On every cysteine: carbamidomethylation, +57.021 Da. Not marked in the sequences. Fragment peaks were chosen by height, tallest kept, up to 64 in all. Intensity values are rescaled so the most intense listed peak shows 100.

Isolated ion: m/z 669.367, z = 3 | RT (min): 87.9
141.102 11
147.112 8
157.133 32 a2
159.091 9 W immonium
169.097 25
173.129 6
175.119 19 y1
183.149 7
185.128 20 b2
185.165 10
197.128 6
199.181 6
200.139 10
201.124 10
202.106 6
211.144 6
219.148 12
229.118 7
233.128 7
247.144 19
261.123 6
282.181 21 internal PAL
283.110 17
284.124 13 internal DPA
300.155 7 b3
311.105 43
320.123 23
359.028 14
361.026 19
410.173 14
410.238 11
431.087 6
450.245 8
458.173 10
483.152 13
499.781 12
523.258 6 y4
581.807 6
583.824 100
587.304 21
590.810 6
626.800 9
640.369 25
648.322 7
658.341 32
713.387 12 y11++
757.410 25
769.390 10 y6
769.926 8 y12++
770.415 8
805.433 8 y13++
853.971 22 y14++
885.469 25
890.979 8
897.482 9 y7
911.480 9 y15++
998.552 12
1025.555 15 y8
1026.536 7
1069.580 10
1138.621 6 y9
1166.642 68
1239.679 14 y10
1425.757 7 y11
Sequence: ALDPALWTIQKVFYQGR
Probability: 99%
Modified residues: none | Elemental formula: C95H144N24O24 | Matched intensity: 26% | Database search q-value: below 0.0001 | Taxon: Mus musculus | Precursor neutral mass: 2005.079 Da

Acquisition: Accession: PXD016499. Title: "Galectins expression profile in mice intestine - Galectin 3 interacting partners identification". Source organism: Mus musculus. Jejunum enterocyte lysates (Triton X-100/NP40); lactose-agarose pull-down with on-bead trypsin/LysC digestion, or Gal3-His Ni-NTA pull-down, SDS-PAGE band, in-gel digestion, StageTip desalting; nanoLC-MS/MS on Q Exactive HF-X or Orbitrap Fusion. Experimental condition: strain: C57BL/6; material: jejunum enterocytes. The protease used was trypsin. Fragmented by HCD.